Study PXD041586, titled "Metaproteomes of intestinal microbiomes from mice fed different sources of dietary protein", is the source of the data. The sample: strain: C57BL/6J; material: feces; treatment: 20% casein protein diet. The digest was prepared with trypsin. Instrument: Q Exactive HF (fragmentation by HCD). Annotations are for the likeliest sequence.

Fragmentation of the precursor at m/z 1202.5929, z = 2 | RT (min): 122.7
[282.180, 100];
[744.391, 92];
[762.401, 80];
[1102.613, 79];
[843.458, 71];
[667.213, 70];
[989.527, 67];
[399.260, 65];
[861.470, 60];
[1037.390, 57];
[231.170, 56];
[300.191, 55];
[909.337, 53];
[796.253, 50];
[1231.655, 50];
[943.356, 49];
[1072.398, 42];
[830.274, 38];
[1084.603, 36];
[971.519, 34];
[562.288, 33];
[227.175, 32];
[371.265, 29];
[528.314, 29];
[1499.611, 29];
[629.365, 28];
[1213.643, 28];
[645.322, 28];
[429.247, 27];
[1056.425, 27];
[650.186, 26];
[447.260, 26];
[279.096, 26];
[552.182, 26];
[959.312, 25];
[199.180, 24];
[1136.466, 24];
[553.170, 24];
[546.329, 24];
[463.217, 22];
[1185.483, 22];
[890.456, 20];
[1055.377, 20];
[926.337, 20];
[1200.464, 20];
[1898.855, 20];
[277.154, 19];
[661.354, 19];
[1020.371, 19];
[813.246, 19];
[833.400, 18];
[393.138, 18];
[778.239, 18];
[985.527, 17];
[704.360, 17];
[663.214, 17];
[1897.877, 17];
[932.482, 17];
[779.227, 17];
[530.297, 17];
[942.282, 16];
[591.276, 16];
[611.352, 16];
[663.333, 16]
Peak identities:
231.17  y2 +LV
300.19  b3 +VTV
399.26  b4 +V
546.33  b5 +F
762.40  b7 +TD
861.47  b8 +V
989.53  b9 +Q
1102.61  b10 +L
1231.66  b11 +E
1897.88  b17
282.18  b3-H2O
528.31  b5-H2O
629.37  b6-H2O
744.39  b7-H2O
843.46  b8-H2O
971.52  b9-H2O
1084.60  b10-H2O
1213.64  b11-H2O
371.27  a4
199.18  internal IL-CO
227.18  internal IL
277.15  internal YI
279.10  internal YD
393.14  internal NYD
447.26  internal TVVF
463.22  internal VFTD
553.17  internal C(+57.02)NYD
Candidates:
#1 VTVVFTDVQLEGGC(+57.02)NYDYILV [very high, 99%]
PTMs: carbamidomethylation on C14 | Monoisotopic mass: 2403.1668 Da | Precursor error: +1.8 ppm | Bonds covered: 10 of 20 | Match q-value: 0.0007 | Precursor neutral mass: 2403.171 Da | Termini: one end was not made by the enzyme | Residues whose order the peaks leave open: V1-V3, T6-D7, G12-D17, Y18-I19, L20-V21